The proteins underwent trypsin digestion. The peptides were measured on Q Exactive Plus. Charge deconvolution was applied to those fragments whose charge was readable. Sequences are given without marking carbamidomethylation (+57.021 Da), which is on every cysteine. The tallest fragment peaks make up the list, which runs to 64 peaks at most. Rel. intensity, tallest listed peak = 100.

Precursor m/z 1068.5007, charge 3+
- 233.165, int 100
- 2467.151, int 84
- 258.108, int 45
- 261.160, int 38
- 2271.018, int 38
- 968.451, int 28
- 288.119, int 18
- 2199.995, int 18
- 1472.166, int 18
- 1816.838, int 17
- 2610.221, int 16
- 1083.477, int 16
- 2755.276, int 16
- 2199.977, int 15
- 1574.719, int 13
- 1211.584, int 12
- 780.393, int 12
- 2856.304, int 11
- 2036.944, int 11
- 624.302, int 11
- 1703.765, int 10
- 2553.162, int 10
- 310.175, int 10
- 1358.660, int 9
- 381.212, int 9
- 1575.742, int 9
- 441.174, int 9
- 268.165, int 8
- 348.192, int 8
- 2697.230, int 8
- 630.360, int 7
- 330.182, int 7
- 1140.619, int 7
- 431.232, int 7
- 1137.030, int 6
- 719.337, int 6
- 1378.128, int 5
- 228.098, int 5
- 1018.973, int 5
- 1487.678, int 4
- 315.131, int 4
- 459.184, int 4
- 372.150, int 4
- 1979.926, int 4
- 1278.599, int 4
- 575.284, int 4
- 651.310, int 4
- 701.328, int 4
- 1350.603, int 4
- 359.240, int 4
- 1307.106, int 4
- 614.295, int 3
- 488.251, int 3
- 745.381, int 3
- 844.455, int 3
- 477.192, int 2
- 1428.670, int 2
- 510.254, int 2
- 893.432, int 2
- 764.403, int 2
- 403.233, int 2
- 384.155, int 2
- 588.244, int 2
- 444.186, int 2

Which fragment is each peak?
* 310.175 = y(2) +YK
* 381.212 = y(3) +A
* 510.254 = y(4) +E
* 624.302 = y(5) +N
* 780.393 = y(7) +GV
* 968.451 = y(9) +GM
* 1083.477 = y(10) +D
* 1211.584 = y(11) +K
* 1358.660 = y(12) +F
* 1487.678 = y(13) +E
* 1574.719 = y(14) +S
* 1703.765 = y(15) +E
* 1816.838 = y(16) +L
* 1979.926 = y(17) +Y
* 2036.944 = y(18) +G
* 1018.973 = y(18)++
* 2199.995 = y(19) +Y
* 2271.018 = y(20) +A
* 2467.151 = y(22) +PV
* 2755.276 = y(26)
* 1378.128 = y(26)++
* 2856.304 = y(27) +T
* 1428.670 = y(27)++
* 1472.166 = y(28)++ +S
* 261.160 = b(2) +FI
* 348.192 = b(3) +S
* 893.432 = y(8)-H2O
* 330.182 = b(3)-H2O
* 431.232 = b(4)-H2O
* 488.251 = b(5)-H2O
* 575.284 = b(6)-H2O
* 719.337 = b(8)-H2O
* 233.165 = a(2)
* 268.165 = internal PVA
* 315.131 = internal NEA
* 384.155 = internal YGY
* 651.310 = internal PVAYGY

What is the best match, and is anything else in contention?
  FISTGSGSPVAYGYLESEFKDGMGVNEAYK (firm)

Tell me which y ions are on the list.
y2, y3, y4, y5, y7, y9, y10, y11, y12, y13, y14, y15, y16, y17, y18, y19, y20, y22, y26, y27 and y28.

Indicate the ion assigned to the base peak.
m/z: 233.165 | Ion: a(2) | Description: the first 2 residues (FI), charge 1+, minus CO